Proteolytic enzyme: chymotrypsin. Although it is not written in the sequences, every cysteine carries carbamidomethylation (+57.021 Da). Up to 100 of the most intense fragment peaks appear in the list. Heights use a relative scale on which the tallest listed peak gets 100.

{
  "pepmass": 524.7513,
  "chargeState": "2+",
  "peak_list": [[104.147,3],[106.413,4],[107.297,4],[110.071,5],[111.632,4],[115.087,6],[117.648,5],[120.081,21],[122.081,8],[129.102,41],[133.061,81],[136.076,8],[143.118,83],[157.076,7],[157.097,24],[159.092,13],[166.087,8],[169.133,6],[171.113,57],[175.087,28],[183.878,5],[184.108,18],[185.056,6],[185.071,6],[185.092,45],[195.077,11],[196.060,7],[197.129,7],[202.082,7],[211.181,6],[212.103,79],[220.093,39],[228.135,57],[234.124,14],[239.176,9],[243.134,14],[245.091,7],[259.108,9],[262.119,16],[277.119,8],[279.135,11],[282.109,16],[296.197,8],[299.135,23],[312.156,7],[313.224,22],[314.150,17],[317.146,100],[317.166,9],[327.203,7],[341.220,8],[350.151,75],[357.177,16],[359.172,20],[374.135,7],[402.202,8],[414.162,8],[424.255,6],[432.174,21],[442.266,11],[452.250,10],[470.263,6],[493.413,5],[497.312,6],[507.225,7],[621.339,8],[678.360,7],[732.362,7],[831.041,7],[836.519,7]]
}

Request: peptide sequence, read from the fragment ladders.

Precursor m/z 524.7513, charge 2+, neutral mass 1047.488 Da.

y ladder (C-terminus first), start = water + proton (19.018):
y1 133.061: +114.043 = N
y2 220.093: +87.032 = S
y3 317.146: +97.053 = P
y4 432.174: +115.028 = D
From the end of the y ladder to the whole peptide (MH+): 616.32 = a stretch that the mass alone does not identify

We read the b series from the N-terminus, starting from a proton (1.007):
b2 171.113: +170.106 = possibly A + V, or G + L/I
b3 228.135: +57.022 = G
b4 341.220: +113.085 = L/I
b5 470.263: +129.043 = E
b7 732.362: +262.099 = possibly D + F, or M + M
MH+ minus water minus the last b ion: 298.12 = a stretch that the mass alone does not identify

Across the two ladders, b 470.263 to the complement of y 432.174: 147.07 = F

The steps fix [170.106]GLEFDPSN, where a mass stands for residues that they leave open. L stands for leucine or isoleucine, which have the same mass.

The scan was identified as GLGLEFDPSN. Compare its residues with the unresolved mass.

170.106 = GL (calculated 170.106)
The peptide's calculated mass is 1047.487 Da.

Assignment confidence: 0.99
Matched peaks:
120.081: imm. F
133.061: y1
143.118: a2
157.097: int(PS-CO)
171.113: b2
185.092: int(PS)
202.082: y2-H2O
220.093: y2
228.135: b3
243.134: int(LE)
259.108: int(EF-H2O)
277.119: int(EF)
299.135: y3-H2O
313.224: a4
317.146: y3
341.220: b4
414.162: y4-H2O
432.174: y4
442.266: a5
452.250: b5-H2O
470.263: b5
732.362: b7